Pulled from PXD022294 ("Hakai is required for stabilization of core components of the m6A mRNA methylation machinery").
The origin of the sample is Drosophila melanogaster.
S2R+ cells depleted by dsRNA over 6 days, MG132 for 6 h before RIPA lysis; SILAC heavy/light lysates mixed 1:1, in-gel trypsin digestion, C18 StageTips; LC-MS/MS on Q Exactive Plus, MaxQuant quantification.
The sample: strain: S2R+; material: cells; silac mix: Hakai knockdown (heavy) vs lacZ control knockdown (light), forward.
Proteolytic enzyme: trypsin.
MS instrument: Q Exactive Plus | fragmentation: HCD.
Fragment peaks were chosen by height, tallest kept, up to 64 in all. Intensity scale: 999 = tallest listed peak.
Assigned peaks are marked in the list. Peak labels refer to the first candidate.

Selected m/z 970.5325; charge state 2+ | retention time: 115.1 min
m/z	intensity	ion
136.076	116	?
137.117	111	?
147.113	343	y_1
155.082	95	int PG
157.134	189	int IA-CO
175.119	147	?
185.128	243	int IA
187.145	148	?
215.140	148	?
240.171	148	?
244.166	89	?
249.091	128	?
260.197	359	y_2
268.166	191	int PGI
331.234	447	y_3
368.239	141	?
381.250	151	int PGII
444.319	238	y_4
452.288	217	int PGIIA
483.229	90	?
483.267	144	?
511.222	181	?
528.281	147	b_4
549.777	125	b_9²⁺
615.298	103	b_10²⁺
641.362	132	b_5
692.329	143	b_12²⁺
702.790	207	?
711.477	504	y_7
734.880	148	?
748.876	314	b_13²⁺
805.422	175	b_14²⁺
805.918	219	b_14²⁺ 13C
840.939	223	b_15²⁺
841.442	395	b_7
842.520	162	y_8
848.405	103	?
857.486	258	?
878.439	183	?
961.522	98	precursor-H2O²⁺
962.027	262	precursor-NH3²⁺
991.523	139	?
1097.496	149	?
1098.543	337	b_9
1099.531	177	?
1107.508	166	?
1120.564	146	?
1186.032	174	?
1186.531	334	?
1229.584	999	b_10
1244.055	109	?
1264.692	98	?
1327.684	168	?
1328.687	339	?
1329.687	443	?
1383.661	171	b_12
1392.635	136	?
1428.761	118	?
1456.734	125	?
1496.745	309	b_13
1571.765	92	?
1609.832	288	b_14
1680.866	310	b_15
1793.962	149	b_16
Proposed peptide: REIEIAEQEMPGIIALK
Chance of being right: 99%
Chemical formula: C85H146N22O27S; Calculated mass: 1939.0448 Da; Mass error: +2.9 ppm; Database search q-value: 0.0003; Order not shown by the fragments: R1-E4, A6-E7, Q8-E9, P11-G12